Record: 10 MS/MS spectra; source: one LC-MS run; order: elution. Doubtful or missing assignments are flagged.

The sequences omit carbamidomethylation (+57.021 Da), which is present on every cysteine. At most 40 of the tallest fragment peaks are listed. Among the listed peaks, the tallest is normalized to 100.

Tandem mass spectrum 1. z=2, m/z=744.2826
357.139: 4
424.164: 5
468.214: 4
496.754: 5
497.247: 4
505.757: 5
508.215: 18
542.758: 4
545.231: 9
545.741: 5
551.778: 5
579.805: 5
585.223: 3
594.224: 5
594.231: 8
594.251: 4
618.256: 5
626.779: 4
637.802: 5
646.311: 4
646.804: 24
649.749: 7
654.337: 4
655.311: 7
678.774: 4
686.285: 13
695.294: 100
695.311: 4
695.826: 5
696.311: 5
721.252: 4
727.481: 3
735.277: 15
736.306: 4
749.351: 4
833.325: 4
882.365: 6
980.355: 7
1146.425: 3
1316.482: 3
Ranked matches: {"GNEPGSDRS[+79.9663]PS[+79.9663]PK": "60%", "GNEPGS[+79.9663]DRSPS[+79.9663]PK": "30%"}
Ions assigned (best match): parent-H3PO4++ 695.294, y4+ 508.215, parent-H2O++ 735.277, y10-H3PO4++ 545.231, y10++ 594.231, y11-H2O++ 649.749, b9+ 980.355, b9-H3PO4+ 882.365, int(PGSD) 357.139, b11-H3PO4+ 1146.425, y11+ 1316.482, y10-H2O++ 585.223

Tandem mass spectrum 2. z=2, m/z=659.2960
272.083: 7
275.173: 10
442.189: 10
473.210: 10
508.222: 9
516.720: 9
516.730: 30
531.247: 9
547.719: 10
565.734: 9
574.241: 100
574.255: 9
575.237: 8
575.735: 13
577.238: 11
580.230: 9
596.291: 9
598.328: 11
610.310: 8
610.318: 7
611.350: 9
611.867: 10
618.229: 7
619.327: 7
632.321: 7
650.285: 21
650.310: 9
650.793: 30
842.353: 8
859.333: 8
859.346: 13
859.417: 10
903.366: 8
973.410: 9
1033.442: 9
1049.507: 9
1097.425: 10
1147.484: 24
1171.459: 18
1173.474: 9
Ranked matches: {"GIDSSY[+79.9663]RPSQK": "95%"}
Modified residues: phosphorylation on Y6
Mass error: +0.9 ppm
Cleavages seen: 6 of 10
Ions assigned: y9++ 574.241, parent-NH3++ 650.793, y8++ 516.730, y9+ 1147.484, parent-H2O++ 650.285, b10+ 1171.459, b10-H2O++ 577.238, y5-NH3+ 598.328, y2+ 275.173, y7++ 473.210, b5-H2O+ 442.189, y9-NH3++ 565.734, y8-NH3++ 508.222, parent-H3PO4++ 610.310, b7+ 859.333

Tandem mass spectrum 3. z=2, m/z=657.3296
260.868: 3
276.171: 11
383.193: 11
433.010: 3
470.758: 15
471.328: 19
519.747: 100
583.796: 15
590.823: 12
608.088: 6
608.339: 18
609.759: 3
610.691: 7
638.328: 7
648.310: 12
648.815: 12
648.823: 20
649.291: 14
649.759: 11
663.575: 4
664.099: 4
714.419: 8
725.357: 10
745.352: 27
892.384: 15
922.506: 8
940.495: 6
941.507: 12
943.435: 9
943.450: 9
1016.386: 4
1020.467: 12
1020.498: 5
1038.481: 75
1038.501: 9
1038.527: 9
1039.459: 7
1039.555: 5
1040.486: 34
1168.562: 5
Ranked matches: {"FKPESSS[+79.9663]PVKK": "98%"}
Modified residues: phosphorylation on S7
Mass error: +1.4 ppm
Cleavages seen: 6 of 10
Ions assigned: y9++ 519.747, y9+ 1038.481, b7-H3PO4+ 745.352, y4+ 471.328, parent-H3PO4++ 608.339, y10++ 583.796, y9-H3PO4++ 470.758, parent-NH3++ 648.815, y9-H2O+ 1020.467, b2+ 276.171, y6+ 725.357, y7-H3PO4+ 714.419, b9+ 1039.459, y5+ 638.328, y9-H3PO4+ 940.495

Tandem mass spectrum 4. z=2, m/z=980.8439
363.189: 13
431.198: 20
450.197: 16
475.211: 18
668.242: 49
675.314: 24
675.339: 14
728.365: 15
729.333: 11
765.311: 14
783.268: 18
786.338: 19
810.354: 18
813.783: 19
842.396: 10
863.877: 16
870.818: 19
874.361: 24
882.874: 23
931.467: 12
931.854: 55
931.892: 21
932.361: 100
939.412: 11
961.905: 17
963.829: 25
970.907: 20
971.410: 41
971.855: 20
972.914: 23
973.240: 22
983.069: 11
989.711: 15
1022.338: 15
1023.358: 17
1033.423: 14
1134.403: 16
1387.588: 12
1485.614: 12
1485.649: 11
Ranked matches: {"GYDRGY[+79.9663]DDRDYY[+79.9663]SR": "50%", "GYDRGY[+79.9663]DDRDY[+79.9663]YSR": "20%", "GY[+79.9663]DRGYDDRDYY[+79.9663]SR": "5%"}
Ions assigned (best match): parent-H3PO4++ iso1 932.361, parent-H3PO4++ 931.854, y4+ 668.242, parent-H2O++ 971.855, y12++ 870.818, y5+ 783.268, b8+ 1022.338

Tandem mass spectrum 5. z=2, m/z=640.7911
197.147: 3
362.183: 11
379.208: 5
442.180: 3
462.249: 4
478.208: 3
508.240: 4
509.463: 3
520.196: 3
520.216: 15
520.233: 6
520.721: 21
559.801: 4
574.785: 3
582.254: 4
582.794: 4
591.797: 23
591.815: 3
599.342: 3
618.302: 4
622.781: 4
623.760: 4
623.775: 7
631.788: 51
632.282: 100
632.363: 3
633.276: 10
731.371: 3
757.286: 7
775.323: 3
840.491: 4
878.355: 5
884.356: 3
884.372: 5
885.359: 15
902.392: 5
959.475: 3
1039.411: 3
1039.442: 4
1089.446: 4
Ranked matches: {"QIHQQLY[+79.9663]DR": "90%"}
Modified residues: phosphorylation on Y7
Mass error: -2.7 ppm
Cleavages seen: 2 of 8
Ions assigned: parent-NH3++ 632.282, parent-H2O++ 631.788, parent-H3PO4++ 591.797, y6-NH3+ 885.359, y7++ 520.216, b3-NH3+ 362.183, y5-NH3+ 757.286, b3+ 379.208, y6-H2O+ 884.372, y6+ 902.392, y7+ 1039.442, b5-NH3+ 618.302, b8-NH3+ 1089.446, b6-NH3+ 731.371

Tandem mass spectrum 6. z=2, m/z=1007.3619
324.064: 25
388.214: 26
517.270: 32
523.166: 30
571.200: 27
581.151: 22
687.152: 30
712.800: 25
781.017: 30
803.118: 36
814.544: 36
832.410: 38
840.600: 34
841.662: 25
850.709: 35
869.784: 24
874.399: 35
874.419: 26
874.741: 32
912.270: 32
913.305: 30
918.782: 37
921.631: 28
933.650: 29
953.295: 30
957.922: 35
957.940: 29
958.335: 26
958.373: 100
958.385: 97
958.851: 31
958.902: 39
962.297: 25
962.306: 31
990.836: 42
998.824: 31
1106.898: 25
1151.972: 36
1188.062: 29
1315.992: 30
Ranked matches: {"S[+79.9663]RSTCGDS[+79.9663]EVEEESPGK": "35%", "S[+79.9663]RS[+79.9663]TCGDSEVEEESPGK": "30%", "S[+79.9663]RST[+79.9663]CGDSEVEEESPGK": "15%"}
Ions assigned (best match): parent-H3PO4++ 958.373, y5+ 517.270, b8-H3PO4+ 913.305, b10-H3PO4++ 571.200, y8+ 874.419, y4+ 388.214

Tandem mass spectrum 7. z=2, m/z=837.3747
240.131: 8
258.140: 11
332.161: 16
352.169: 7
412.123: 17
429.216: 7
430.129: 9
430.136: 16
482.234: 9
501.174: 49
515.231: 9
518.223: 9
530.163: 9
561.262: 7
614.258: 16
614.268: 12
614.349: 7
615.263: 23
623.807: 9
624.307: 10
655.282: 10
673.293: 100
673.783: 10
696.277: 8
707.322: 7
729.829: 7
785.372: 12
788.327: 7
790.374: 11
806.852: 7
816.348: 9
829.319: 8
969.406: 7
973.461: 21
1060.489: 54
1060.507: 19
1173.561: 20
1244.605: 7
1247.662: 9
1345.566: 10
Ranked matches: {"Y[+79.9663]SVAISTSEVGTDHK": "90%"}
Modified residues: phosphorylation on Y1
Mass error: +0.2 ppm
Cleavages seen: 5 of 14
Ions assigned: y10+ 1060.489, b4+ 501.174, y9+ 973.461, y11+ 1173.561, b3-H2O+ 412.123, b5+ 614.258, b3+ 430.136, y7+ 785.372, y4-H2O+ 482.234, y12+ 1244.605

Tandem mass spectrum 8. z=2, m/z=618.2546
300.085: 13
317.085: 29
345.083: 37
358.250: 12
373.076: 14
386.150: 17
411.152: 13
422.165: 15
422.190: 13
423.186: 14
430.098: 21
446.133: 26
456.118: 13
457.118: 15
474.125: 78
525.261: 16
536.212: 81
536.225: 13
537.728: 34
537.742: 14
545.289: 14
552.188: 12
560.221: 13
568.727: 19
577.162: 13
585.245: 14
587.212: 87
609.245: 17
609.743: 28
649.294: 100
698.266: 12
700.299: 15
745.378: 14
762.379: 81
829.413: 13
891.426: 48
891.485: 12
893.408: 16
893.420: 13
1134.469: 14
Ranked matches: {"TY[+79.9663]ELLNCDK": "99%"}
Modified residues: phosphorylation on Y2
Mass error: +0.4 ppm
Cleavages seen: 6 of 8
Ions assigned: y5+ 649.294, b4+ 587.212, y4+ 536.212, y6+ 762.379, b3+ 474.125, y7+ 891.426, b2+ 345.083, a2+ 317.085, parent-NH3++ 609.743, a3+ 446.133, parent-H2O++ 609.245, y3+ 422.165, b5+ 700.299, int(Y[+79.9663]E) 373.076, y8+ 1134.469, b3-H2O+ 456.118

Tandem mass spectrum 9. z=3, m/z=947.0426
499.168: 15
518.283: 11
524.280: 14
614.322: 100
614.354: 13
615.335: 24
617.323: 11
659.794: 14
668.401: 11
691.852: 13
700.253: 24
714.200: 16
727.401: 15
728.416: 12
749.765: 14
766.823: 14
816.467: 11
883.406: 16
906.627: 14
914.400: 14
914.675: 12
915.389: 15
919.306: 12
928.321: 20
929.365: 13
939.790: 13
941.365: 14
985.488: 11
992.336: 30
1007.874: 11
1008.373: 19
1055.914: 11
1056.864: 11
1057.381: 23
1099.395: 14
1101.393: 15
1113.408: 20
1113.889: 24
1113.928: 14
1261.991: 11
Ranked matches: {"S[+79.9663]QTTTERDS[+79.9663]DTDVEEEELPVENR": "10%", "SQTT[+79.9663]TERDS[+79.9663]DTDVEEEELPVENR": "5%", "SQTTTERDS[+79.9663]DT[+79.9663]DVEEEELPVENR": "5%", "SQTTT[+79.9663]ERDS[+79.9663]DTDVEEEELPVENR": "5%"}
Ions assigned (best match): y5+ 614.322, b16++ 992.336, b12-H3PO4++ 700.253, b18++ 1113.408, b17-H3PO4++ iso1 1008.373, y6+ 727.401, parent-NH3+++ 941.365, parent-H3PO4+++ 914.400, b15-NH3++ 919.306, y8+ 985.488, b17-H3PO4++ 1007.874, b17++ 1056.864

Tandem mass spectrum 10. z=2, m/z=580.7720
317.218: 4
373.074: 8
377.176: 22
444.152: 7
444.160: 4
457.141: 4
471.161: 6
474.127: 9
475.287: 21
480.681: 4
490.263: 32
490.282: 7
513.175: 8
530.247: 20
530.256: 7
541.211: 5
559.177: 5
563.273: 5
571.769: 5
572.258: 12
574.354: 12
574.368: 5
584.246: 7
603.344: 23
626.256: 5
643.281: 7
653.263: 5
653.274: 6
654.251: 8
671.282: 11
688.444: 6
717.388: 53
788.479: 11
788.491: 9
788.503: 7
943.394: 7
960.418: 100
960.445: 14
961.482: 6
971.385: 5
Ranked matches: {"TVY[+79.9663]NLLSDR": "99%"}
Modified residues: phosphorylation on Y3
Mass error: +1.7 ppm
Cleavages seen: 6 of 8
Ions assigned: y7+ 960.418, y6+ 717.388, y4+ 490.263, y5+ 603.344, y3+ 377.176, y8++ 530.247, parent-NH3++ 572.258, b5+ 671.282, b5-NH3+ 654.251, b3+ 444.152, int(Y[+79.9663]NLL) 584.246, y7-NH3+ 943.394, a5+ 643.281, int(Y[+79.9663]NL) 471.161, b5-H2O+ 653.274, parent-H2O++ 571.769

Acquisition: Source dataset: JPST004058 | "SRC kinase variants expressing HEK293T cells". Taxon: Homo sapiens. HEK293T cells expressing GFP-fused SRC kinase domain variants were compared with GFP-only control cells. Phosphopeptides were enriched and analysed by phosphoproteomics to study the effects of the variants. The sample: strain: HEK293T; material: cell lysate; extract: TiO2 phosphopeptide enrichment. Proteins were subjected to digestion with trypsin.